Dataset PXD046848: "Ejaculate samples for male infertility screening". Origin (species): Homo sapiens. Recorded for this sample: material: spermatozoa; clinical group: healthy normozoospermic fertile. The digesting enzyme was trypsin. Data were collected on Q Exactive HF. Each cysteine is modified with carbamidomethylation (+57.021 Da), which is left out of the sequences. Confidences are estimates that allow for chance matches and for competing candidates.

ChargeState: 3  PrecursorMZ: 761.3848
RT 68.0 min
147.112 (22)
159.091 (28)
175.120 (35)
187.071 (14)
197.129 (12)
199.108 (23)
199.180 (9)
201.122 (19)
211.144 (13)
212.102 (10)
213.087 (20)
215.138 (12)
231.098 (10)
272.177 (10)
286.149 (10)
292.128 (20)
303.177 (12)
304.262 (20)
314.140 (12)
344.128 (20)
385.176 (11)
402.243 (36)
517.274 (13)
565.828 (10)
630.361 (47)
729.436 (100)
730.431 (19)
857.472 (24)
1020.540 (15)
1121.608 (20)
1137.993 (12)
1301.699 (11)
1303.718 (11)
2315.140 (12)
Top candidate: ETMLSDGLNSLTYQVLDVQR - 0.99
Chemical formula: C97H160N26O35S
Calculated mass: 2281.1260 Da
Intensity explained: 65%
Bonds covered: 10 of 19
Protein: Beta-1,4-galactosyltransferase 1 (B4GALT1, P15291)
Location: 364-383
Taxon: Homo sapiens
Residues the ladder does not order: E1-T2, M3-L11
Identified fragments:
| m/z | ion |
|---|---|
| 175.120 | y1 |
| 197.129 | internal-LT-18 |
| 201.122 | internal-LS |
| 213.087 | b2-18 |
| 215.138 | internal-LT |
| 231.098 | b2 |
| 286.149 | y2-17 |
| 292.128 | internal-YQ |
| 303.177 | y2 |
| 344.128 | b3-18 |
| 402.243 | y3 |
| 517.274 | y4 |
| 630.361 | y5 |
| 729.436 | y6 |
| 857.472 | y7 |
| 1020.540 | y8 |
| 1121.608 | y9 |
| 1303.718 | y11-18 |